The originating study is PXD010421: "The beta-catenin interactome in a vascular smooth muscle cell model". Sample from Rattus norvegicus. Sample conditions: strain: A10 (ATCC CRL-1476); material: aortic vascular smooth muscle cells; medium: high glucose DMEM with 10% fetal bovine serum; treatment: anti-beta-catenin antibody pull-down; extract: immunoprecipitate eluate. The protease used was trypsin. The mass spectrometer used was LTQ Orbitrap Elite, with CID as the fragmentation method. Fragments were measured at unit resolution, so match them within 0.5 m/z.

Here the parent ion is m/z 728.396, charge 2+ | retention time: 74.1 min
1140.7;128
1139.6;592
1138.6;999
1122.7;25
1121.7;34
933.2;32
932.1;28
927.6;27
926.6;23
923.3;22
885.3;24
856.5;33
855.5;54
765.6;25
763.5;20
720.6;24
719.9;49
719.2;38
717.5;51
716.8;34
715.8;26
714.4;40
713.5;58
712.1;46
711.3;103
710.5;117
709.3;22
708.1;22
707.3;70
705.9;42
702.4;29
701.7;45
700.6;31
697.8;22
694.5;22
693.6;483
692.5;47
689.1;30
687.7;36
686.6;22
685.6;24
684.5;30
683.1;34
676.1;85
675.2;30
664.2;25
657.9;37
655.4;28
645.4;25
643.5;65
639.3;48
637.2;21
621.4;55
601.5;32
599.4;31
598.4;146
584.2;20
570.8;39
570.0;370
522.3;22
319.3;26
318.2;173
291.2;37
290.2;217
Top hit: none found